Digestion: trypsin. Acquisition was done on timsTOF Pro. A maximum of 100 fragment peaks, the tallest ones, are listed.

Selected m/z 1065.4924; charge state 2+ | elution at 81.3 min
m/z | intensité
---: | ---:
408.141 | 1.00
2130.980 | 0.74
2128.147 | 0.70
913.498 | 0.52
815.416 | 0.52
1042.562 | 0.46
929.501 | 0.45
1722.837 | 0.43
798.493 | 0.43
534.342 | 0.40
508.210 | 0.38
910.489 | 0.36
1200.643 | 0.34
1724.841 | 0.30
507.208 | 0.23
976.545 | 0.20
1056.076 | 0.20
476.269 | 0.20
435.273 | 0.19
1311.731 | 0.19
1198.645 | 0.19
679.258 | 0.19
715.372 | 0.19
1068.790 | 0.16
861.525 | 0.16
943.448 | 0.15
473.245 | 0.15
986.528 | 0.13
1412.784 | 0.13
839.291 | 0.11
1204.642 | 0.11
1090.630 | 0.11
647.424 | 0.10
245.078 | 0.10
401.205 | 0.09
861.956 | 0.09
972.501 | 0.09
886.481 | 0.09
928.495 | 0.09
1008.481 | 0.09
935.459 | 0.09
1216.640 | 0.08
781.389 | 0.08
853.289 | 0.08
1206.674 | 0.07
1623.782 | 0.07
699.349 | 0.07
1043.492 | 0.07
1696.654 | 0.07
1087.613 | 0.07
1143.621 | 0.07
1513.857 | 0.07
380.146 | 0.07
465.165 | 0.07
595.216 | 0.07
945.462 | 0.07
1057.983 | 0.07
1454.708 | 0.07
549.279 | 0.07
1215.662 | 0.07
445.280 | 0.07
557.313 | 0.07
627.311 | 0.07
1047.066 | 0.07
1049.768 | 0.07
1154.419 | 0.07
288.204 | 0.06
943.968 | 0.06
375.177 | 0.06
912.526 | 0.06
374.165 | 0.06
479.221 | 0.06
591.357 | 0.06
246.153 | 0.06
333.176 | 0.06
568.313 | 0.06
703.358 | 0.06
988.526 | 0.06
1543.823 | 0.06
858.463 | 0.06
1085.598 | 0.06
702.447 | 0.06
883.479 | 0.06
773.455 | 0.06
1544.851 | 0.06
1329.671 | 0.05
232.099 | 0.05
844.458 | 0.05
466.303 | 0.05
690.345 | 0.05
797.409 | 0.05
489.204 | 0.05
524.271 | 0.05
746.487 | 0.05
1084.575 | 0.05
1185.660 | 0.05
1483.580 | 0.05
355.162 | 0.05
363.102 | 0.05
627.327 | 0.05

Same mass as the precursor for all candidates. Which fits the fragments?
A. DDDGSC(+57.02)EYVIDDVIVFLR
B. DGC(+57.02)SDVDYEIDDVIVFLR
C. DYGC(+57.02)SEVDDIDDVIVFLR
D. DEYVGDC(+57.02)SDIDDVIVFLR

Final answer: D, DEYVGDC(+57.02)SDIDDVIVFLR. How many b and y ions does each candidate match? 9 for A, 9 for B, 10 for C and 18 for D.

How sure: 99%
Interpreted peaks: b2 at 245.08 | y2 at 288.20 | a3 at 380.15 | b3 at 408.14 | y3 at 435.27 | b4-18 at 489.20 | b4 at 507.21 | y4 at 534.34 | y5 at 647.42 | b6 at 679.26 | y6 at 746.49 | b7 at 839.29 | y7 at 861.53 | y16(2+) at 943.45 | y8 at 976.55 | b10 at 1154.42 | y10 at 1204.64 | b13 at 1483.58 | y14 at 1623.78 | y15 at 1722.84